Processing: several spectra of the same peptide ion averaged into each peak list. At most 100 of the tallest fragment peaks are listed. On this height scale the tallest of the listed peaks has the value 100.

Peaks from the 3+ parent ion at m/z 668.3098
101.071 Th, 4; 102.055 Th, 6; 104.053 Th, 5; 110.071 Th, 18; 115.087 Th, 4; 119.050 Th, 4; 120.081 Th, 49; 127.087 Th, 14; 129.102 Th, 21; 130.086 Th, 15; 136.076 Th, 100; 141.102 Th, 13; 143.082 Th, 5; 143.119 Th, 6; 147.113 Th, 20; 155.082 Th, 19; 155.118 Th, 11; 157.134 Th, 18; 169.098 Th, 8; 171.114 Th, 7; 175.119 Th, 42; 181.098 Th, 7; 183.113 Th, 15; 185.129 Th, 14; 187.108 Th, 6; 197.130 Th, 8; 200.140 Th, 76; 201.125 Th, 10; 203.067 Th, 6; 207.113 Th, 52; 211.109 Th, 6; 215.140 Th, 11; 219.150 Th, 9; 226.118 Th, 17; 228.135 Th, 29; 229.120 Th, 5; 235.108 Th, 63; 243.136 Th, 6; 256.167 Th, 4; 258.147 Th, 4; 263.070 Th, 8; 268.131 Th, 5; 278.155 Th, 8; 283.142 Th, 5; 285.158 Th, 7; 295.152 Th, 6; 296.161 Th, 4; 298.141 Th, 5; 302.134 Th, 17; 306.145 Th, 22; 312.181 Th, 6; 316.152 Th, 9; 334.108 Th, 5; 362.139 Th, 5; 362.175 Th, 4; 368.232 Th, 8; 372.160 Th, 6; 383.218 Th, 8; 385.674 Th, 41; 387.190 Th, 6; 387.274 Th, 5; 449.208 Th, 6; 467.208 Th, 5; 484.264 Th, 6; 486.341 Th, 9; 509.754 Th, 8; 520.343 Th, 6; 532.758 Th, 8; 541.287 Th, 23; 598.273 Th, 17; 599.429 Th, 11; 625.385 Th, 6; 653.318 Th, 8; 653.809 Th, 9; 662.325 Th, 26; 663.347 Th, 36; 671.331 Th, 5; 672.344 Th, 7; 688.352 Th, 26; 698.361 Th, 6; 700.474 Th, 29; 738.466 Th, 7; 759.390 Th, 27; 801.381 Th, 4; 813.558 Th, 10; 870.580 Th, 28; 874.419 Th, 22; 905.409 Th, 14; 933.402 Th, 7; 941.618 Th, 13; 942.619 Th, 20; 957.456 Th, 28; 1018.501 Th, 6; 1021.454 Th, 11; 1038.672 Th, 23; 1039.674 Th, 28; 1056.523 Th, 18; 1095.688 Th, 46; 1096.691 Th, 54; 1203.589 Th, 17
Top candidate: YAALCDVFVM[+15.9949]DAFGTAHR
Confidence in the match: very strong
Other candidates: -
PTMs: oxidation on M10; Share of listed intensity explained: 37%; Cleavages seen: 11 of 17; Protein's organism: Escherichia coli; Order taken from the database: Y1-A2, L4-V9
Fragment annotation: imm. M = 104.053 | imm. H = 110.071 | imm. F = 120.081 | imm. Y = 136.076 | y1+ = 175.119 | a2+ = 207.113 | b2+ = 235.108 | int AAL = 256.167 | a3+ = 278.155 | y2-NH3+ = 295.152 | b3+ = 306.145 | y2+ = 312.181 | int M[+15.9949]DA = 334.108 | int VM[+15.9949]D = 362.139 | int DVF = 362.175 | y3+ = 383.218 | y4+ = 484.264 | y5+ = 541.287 | y6-NH3+ = 671.331 | y6+ = 688.352 | y7+ = 759.390 | y8+ = 874.419 | y9-CH4SO+ = 957.456 | y9+ = 1021.454 | y10-CH4SO+ = 1056.523 | y11-CH4SO+ = 1203.589

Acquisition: Species: Escherichia coli. Fragmentation: HCD.